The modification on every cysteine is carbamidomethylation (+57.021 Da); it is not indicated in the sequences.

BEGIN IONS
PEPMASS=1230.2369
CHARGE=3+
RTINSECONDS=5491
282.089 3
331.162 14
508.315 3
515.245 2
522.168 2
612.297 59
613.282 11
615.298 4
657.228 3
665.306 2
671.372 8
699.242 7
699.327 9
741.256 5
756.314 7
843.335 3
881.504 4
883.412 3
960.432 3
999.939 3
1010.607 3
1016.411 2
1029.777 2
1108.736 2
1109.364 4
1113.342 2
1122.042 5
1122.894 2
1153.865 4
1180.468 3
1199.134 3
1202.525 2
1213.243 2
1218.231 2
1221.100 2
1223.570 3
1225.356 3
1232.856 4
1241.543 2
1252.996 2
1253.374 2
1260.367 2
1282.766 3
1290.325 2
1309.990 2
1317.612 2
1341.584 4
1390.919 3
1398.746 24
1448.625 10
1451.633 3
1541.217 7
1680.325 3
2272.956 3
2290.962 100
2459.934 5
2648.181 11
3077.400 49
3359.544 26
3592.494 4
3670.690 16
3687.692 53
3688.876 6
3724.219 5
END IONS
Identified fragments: 2290.962 [y_21]; 612.297 [y_6]; 3077.400 [b_27]; 1398.746 [b_12]; 331.162 [y_3]; 2648.181 [y_24]; 1448.625 [y_14]; 699.327 [y_7]; 671.372 [b_6]; 756.314 [int. PPCLCQ]; 881.504 [b_8]; 615.298 [int. PICPF]; 2272.956 [y_21-H2O]; 883.412 [y_9]; 508.315 [b_5]; 1202.525 [y_22²⁺]; 515.245 [y_5]
Top hit: IPPSIYPICPFLPPCLCQSPSDHEPSSPPSPSQ
Confidence: 90%
Chemical formula: C164H246N40O51S3 | Mass error: -4.3 ppm | Matched intensity: 56% | Cleavages seen: 12 of 32 | Observed mass: 3687.689 Da | Stretches of unproven order: I1-I5, P7-I8, P10-F11, P13-S19, P20-E24, P25-S26, P29-S30, P31-Q33

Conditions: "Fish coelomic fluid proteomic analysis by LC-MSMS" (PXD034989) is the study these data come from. The proteins were cleaved with trypsin. Mass spectrometer: timsTOF Pro.